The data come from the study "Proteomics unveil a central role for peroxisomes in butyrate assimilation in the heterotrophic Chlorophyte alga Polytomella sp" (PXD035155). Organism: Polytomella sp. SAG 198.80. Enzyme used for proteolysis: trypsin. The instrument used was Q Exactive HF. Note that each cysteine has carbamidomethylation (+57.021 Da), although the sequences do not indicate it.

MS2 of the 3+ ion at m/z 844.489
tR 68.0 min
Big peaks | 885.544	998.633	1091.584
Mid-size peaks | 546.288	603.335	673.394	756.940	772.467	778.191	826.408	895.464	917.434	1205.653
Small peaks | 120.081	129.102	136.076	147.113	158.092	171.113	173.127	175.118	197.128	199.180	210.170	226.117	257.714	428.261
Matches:
- LLDDRNPAPVLIDTLLVVSQLAR, 0.90
PTMs: none; Formula: C113H195N31O34; Matched intensity: 70%; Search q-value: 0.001
Peaks accounted for: y(1) +R = 175.118, y(6) = 673.394, y(7) +V = 772.467, y(8) +L = 885.544, y(9) +L = 998.633, b(8) = 895.464, b(10) +PV = 1091.584, b(10)^2+ = 546.288, y(1)-NH3 = 158.092, a(2) = 199.180, internal-PV = 197.128